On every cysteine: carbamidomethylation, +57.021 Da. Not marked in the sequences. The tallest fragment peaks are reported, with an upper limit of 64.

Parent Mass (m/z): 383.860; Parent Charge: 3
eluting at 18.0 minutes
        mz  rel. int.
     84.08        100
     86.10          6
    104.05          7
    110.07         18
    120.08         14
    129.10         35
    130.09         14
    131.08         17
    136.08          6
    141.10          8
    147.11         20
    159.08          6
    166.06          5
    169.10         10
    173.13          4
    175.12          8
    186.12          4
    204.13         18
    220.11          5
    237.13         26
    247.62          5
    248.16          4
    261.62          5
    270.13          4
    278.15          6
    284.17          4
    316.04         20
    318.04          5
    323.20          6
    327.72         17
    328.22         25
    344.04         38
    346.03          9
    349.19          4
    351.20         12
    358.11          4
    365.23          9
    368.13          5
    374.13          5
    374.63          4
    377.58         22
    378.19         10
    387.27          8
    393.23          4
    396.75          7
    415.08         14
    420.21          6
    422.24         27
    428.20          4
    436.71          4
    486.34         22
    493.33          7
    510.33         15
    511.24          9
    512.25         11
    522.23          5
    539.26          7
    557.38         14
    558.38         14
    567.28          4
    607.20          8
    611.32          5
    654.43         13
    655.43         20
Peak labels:
- 147.11: y1 +K
- 278.15: y2 +M
- 349.19: y3 +A
- 512.25: y4 +Y
- 611.32: y5 +V
- 511.24: y9²⁺
- 539.26: b5
- 270.13: b5²⁺
- 436.71: b8²⁺ +VYA
- 129.10: y1-H2O
- 130.09: y1-NH3
- 522.23: b5-NH3
- 261.62: b5-NH3²⁺
- 428.20: b8-NH3²⁺
- 378.19: p-NH3³⁺
- 84.08: K-NH3 immonium
- 104.05: M immonium
- 110.07: H immonium
- 136.08: Y immonium
Proposed sequence: KDTGHVYAMK
Probability: 0.90
Modifications: none; Monoisotopic mass: 1148.5648 Da; Share of listed intensity explained: 35%; Bonds covered: 6 of 9; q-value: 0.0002; Protein's organism: Homo sapiens; Observed mass: 1148.558 Da
Probable co-eluting peptide: KKVHPAVVIR [z=3] - y1 175.12, y3 387.27, y4 486.34, b4 493.33, y5 557.38, y6 654.43

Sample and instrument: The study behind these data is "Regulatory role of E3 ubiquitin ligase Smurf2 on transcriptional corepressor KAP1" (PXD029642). Origin (species): Homo sapiens. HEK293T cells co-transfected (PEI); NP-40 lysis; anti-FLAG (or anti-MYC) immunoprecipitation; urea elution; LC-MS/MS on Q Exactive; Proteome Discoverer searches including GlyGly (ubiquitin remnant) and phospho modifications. Conditions of this sample: strain: HEK293T; material: cells; genotype: FLAG-KAP1 overexpression. Cleavage enzyme: trypsin. Instrument: Q Exactive; fragmentation: HCD.